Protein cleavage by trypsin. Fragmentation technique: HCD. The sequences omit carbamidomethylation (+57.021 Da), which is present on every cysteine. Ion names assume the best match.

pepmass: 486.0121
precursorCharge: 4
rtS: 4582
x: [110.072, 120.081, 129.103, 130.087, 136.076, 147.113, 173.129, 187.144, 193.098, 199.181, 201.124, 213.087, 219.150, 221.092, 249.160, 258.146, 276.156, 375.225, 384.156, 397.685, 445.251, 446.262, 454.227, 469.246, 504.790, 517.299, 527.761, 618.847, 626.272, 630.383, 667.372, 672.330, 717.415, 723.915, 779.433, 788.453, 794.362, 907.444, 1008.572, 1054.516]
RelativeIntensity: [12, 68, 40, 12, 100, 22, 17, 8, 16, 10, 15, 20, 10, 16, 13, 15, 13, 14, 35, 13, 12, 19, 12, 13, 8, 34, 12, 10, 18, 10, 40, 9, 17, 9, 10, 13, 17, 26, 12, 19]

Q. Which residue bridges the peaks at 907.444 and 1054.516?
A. The separation is 147.072, consistent with phenylalanine (F) at residue mass 147.068.

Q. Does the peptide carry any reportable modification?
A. No, nothing to report.

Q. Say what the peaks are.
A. 147.113 (y1+); 276.156 (y2+); 375.225 (y3+); 446.262 (y4+); 517.299 (y5+); 630.383 (y6+); 717.415 (y7+); 788.453 (y8+); 201.124 (b2+); 626.272 (b5+); 794.362 (b7+); 397.685 (b7++); 907.444 (b8+); 454.227 (b8++); 1054.516 (b9+); 527.761 (b9++); 129.103 (y1-H2O+); 130.087 (y1-NH3+); 258.146 (y2-H2O+); 173.129 (a2+); 110.072 (H immonium); 120.081 (F immonium)

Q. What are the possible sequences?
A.
* TVHCQPAIFVASLAAVEK | almost certain

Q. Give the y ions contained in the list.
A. y1, y2, y3, y4, y5, y6, y7 and y8.

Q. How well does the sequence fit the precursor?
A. theoretical_mz=486.0120; error=+0.2 ppm.

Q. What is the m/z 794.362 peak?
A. That's b7+ at m/z 794.362, in other words the first 7 residues (TVHCQPA), charge 1+.